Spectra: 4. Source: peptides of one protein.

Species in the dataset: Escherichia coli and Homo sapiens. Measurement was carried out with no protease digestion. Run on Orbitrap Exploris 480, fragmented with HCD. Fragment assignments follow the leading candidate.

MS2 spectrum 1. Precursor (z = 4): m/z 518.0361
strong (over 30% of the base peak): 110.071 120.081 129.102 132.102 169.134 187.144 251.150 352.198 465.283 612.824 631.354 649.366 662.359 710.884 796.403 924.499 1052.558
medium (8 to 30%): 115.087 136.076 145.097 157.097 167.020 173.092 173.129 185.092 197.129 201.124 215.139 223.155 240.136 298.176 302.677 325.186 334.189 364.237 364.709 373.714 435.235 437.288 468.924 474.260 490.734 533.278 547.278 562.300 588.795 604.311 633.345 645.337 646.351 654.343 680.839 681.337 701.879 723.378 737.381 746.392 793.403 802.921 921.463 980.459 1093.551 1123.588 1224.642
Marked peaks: immonium H at 110.071; y1 at 132.102; immonium Y at 136.076; TA-28 internal at 145.097; PS-28 internal at 157.097; TA internal at 173.092; VT-28 internal at 173.129; PS internal at 185.092; a2 at 187.144; b2-18 at 197.129; VT internal at 201.124; b2 at 215.139; IH-28 internal at 223.155; IH internal at 251.150; LPS internal at 298.176; b6^2 at 325.186; b3-18 at 334.189; b3 at 352.198; IHL internal at 364.237; b7-18^2 at 364.709; b7^2 at 373.714; HLPS internal at 435.235; a4 at 437.288; b4 at 465.283; y12^3 at 474.260; y9^2 at 562.300; y10-17^2 at 604.311; y10^2 at 612.824; b6-18 at 631.354; y5 at 633.345; b6 at 649.366; y11^2 at 662.359; y12-18^2 at 701.879; y12^2 at 710.884; y6 at 796.403; y14^2 at 802.921; y7 at 924.499; y8 at 1052.558; y9 at 1123.588; y10 at 1224.642
Best match: TIHLPSPVTAQKYRCELL
Posterior probability: 99%

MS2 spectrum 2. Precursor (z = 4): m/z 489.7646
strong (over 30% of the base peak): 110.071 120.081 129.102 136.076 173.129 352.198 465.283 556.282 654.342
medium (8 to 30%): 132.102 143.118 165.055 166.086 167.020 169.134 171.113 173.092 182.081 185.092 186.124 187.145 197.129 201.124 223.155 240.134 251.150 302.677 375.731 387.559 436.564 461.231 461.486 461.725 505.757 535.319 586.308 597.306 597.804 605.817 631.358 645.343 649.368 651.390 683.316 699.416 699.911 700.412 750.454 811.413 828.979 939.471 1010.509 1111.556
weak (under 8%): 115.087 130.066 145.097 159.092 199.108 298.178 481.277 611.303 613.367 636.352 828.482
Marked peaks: immonium H at 110.071; y1 at 132.102; immonium Y at 136.076; TA-28 internal at 145.097; TA internal at 173.092; VT-28 internal at 173.129; PS internal at 185.092; a2 at 187.145; b2-18 at 197.129; VT internal at 201.124; IH-28 internal at 223.155; IH internal at 251.150; LPS internal at 298.178; b3 at 352.198; y11^3 at 436.564; y7-18^2 at 461.231; y7-17^2 at 461.725; b4 at 465.283; y8^2 at 505.757; y9^2 at 556.282; y10-17^2 at 597.306; y10-17^2 13C at 597.804; y10^2 at 605.817; b6-18 at 631.358; y11-18^2 at 645.343; b6 at 649.368; y11^2 at 654.342; y5 at 683.316; y6 at 811.413; y7 at 939.471; y8 at 1010.509; y9 at 1111.556
Best match: TIHLPSPVTAQKYRCEL
Posterior probability: 99%

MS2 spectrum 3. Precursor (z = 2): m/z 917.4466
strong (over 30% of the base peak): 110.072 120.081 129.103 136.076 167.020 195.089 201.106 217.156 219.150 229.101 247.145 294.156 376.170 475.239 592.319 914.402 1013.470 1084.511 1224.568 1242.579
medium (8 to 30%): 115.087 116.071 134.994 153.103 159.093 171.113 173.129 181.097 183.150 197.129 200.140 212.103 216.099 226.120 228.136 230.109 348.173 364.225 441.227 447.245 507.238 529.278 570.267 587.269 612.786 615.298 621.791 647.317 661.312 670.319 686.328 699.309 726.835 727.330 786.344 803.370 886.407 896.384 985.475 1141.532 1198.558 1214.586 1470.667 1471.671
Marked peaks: immonium H at 110.072; immonium F at 120.081; VA internal at 171.113; b2 at 195.089; QV-28 internal at 200.140; PM-28 internal at 201.106; SQ internal at 216.099; y2 at 217.156; VF-28 internal at 219.150; QV internal at 228.136; PM internal at 229.101; VF internal at 247.145; b3 at 294.156; y3 at 364.225; PMF internal at 376.170; b4 at 441.227; PMFV internal at 475.239; b9^2 at 507.238; b5 at 570.267; y5 at 592.319; b12-18^2 at 612.786; b12^2 at 621.791; b13-18^2 at 661.312; b13^2 at 670.319; b6 at 699.309; b14-18^2 at 726.835; b14-17^2 at 727.330; b7 at 786.344; a8 at 886.407; b8-18 at 896.384; b8 at 914.402; a9 at 985.475; b9 at 1013.470; b10 at 1084.511; b11 at 1141.532; a12 at 1214.586; b12-18 at 1224.568; b12 at 1242.579; b14 at 1470.667; b14 13C at 1471.671
Best match: GHVFEESQVAGTPMFVV
Posterior probability: 99%

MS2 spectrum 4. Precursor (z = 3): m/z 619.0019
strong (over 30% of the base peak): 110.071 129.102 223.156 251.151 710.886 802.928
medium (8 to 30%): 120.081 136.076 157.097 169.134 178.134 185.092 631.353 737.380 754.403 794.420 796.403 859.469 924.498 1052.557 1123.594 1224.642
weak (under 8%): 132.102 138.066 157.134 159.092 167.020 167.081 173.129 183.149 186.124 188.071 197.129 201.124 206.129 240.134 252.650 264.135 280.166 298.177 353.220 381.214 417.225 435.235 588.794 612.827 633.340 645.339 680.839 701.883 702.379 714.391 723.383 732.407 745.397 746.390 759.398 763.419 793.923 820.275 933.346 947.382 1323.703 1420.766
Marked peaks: immonium H at 110.071; y1 at 132.102; immonium Y at 136.076; PS-28 internal at 157.097; PS-18 internal at 167.081; PV-28 internal at 169.134; VT-28 internal at 173.129; PS internal at 185.092; PV internal at 197.129; VT internal at 201.124; a2 at 223.156; b2 at 251.151; LPS-18 internal at 280.166; LPS internal at 298.177; PSPV internal at 381.214; b4-18 at 417.225; b4 at 435.235; y10^2 at 612.827; b6 at 631.353; y5 at 633.340; y12-18^2 at 701.883; y12-17^2 at 702.379; y12^2 at 710.886; b7-18 at 714.391; b7 at 732.407; y13-18^2 at 745.397; y13^2 at 754.403; y14-18^2 at 793.923; y14-17^2 at 794.420; y6 at 796.403; y14^2 at 802.928; y15^2 at 859.469; y7 at 924.498; y8 at 1052.557; y9 at 1123.594; y10 at 1224.642; y11 at 1323.703; y12 at 1420.766
Best match: HLPSPVTAQKYRCELL
Posterior probability: 99%

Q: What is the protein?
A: Elongation factor 2 (EEF2, P13639, Homo sapiens).

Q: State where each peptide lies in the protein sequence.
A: TIHLPSPVTAQKYRCEL (355-371), TIHLPSPVTAQKYRCELL (355-372), HLPSPVTAQKYRCELL (357-372), GHVFEESQVAGTPMFVV (768-784).

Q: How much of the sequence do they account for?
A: The covered part amounts to 35 of 858 residues (4%).